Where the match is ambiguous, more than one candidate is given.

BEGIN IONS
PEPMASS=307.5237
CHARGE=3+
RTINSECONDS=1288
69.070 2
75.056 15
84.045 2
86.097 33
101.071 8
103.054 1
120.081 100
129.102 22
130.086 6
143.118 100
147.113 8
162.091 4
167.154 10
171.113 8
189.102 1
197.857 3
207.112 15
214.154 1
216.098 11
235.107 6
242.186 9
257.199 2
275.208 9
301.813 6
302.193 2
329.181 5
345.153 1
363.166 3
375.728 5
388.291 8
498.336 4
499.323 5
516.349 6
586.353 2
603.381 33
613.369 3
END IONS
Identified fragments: a2 (143.118) | immonium F (120.081) | y5 (603.381) | immonium L/I (86.097) | y1-H2O (129.102) | int FS-CO (207.112) | int SQ (216.098) | int LK (242.186) | y2 (275.208) | y1 (147.113) | b2 (171.113) | y3 (388.291) | immonium Q (101.071) | y4 (516.349) | y1-NH3 (130.086) | int FS (235.107) | y6²⁺ (375.728) | y4-NH3 (499.323) | int SQL (329.181) | y4-H2O (498.336) | int FSQ (363.166) | y5²⁺ (302.193) | immonium Q-NH3 (84.045) | y5-NH3 (586.353) | y2-H2O (257.199) | int FSQ-H2O (345.153)
Possible identities:
#1 GIFSQLKK, 0.99
PTMs: none; Elemental formula: C43H73N11O11; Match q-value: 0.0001; Source protein: Sec39 domain-containing protein (SMACR_04042, A0A8S8ZZ44); Location: 500-507; Observed mass: 919.549 Da

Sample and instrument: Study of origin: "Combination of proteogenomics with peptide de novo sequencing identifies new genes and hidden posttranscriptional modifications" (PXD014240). The biological source of the sample is Sordaria macrospora. Experimental condition: strain: R19027 (wild type); genotype: wild type; genome: PRJNA391581; material: mycelium; time: 7 days; medium: BMM liquid medium; method: trypsin digestion, pH 8. Enzyme used for proteolysis: trypsin.